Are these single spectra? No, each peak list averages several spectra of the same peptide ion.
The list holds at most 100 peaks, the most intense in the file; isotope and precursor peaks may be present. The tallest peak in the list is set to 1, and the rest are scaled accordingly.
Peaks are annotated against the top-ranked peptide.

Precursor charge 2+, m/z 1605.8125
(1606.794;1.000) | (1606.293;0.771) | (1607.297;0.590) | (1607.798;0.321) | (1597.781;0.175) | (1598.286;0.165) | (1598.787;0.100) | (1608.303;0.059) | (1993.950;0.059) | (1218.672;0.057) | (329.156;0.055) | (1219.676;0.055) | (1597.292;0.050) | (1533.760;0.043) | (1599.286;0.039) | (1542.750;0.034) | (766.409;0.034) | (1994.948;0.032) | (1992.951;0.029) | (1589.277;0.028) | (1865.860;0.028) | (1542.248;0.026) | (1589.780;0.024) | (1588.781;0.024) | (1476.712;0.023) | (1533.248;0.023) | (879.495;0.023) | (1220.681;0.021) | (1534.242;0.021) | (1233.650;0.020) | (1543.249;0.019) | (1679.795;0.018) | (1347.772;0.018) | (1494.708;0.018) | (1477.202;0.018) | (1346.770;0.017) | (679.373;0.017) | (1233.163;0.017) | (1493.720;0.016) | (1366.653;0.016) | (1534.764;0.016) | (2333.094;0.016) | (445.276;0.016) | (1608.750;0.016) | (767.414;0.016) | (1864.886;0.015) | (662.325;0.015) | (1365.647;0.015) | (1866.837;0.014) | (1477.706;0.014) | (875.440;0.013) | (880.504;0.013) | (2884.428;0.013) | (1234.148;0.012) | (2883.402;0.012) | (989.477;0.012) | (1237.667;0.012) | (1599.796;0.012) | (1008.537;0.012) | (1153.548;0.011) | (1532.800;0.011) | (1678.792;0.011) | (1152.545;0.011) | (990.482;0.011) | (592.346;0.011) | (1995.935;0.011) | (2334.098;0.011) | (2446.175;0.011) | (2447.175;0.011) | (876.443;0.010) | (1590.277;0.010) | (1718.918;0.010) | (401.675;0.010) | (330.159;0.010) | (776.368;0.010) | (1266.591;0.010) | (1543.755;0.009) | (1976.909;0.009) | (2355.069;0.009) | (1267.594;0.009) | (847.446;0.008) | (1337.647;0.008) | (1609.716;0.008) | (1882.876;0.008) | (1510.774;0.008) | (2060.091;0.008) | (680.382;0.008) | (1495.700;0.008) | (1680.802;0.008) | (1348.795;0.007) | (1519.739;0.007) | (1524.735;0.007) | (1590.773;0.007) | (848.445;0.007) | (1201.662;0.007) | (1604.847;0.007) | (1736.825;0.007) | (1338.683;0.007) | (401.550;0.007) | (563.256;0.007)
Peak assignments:
y4 445.28
y5 592.35
y6 679.37
y7 766.41
y8 879.50
y9 1008.54
y11 1218.67
y12 1346.77
b3 329.16
b5 563.26
b6 662.33
b7 776.37
b8 875.44
b9 989.48
b10 1152.55
b11 1266.59
b12 1365.65
b13 1493.72
b15 1678.79
b18 1992.95
a8 847.45
a12 1337.65
prec-NH3++ 1597.29
b3 isotope 330.16
y6 isotope 680.38
y7 isotope 767.41
a8 isotope 848.45
b8 isotope 876.44
y8 isotope 880.50
b9 isotope 990.48
b10 isotope 1153.55
y11 isotope 1219.68
y11 2nd isotope 1220.68
b11 isotope 1267.59
y12 isotope 1347.77
y12 2nd isotope 1348.80
b12 isotope 1366.65
b13 isotope 1494.71
b13 2nd isotope 1495.70
prec-NH3++ isotope 1597.78
prec-NH3++ 2nd isotope 1598.29
prec-NH3++ 3rd isotope 1598.79
b15 isotope 1679.80
b15 2nd isotope 1680.80
b18 isotope 1993.95
b18 2nd isotope 1994.95
b18 3rd isotope 1995.94
Sequence: RGDYAVNVNYNVQNAGEKPLEISSFGQLK (99%)
Mods: none
Molecular formula: C141H220N40O46
Share of listed intensity explained: 27%
Organism: Escherichia coli

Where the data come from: The sample was prepared from Escherichia coli. The fragments were produced by HCD.